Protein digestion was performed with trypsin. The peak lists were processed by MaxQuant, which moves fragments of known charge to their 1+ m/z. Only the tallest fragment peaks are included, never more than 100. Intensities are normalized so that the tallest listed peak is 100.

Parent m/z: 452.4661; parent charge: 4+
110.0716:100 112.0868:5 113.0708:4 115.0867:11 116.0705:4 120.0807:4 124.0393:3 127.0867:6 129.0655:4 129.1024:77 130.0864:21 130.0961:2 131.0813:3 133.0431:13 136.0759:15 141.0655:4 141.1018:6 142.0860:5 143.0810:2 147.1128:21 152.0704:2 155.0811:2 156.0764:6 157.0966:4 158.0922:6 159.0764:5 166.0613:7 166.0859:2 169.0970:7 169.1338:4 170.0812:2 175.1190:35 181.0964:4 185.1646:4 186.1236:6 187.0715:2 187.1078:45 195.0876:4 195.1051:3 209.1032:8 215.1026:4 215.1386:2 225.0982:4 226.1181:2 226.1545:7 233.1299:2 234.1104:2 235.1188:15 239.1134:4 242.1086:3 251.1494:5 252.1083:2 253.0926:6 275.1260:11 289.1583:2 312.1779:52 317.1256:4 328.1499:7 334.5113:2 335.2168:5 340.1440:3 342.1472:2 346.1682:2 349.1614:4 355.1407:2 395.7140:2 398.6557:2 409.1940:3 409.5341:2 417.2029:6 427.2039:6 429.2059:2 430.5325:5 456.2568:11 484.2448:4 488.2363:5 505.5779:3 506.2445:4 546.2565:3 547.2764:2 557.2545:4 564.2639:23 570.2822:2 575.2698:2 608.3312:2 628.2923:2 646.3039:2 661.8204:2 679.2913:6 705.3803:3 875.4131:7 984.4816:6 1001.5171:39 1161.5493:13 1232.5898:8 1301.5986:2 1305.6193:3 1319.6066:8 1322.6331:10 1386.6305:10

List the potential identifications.
HHAAASAC(+57.02)PYREPPSR [0.99]

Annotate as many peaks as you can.
| m/z | ion |
|---|---|
| 110.0716 | immonium H |
| 1001.5171 | y8 |
| 175.1190 | y1 |
| 136.0759 | immonium Y |
| 1161.5493 | y9 |
| 133.0431 | immonium C(cam) |
| 456.2568 | y4 |
| 275.1260 | b2 |
| 1319.6066 | y11 |
| 209.1032 | b4²⁺ |
| 1232.5898 | y10 |
| 328.1499 | b3-H2O |
| 984.4816 | y8-NH3 |
| 417.2029 | b4 |
| 158.0922 | y1-NH3 |
| 112.0868 | immonium R-NH3 |
| 488.2363 | b5 |
| 557.2545 | b6-H2O |
| 1301.5986 | y11-H2O |
| 628.2923 | b7-H2O |
| 646.3039 | b7 |
| 547.2764 | a6 |
| 334.5113 | y8³⁺ |
| 575.2698 | b6 |

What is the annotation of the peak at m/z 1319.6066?
For m/z 1319.6066, the assignment is y11: the last 11 residues (SACPYREPPSR), charge 1+.

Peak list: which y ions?
y1, y4, y8, y9, y10 and y11.

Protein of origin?
Uncharacterized protein LOC118266857 isoform X1 (LOC118266857, A0A9R0D0P5, Spodoptera frugiperda), residues 1221 to 1236; it is shared, with other genes numbering 1.

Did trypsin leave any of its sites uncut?
1, on the C-terminal side of R11.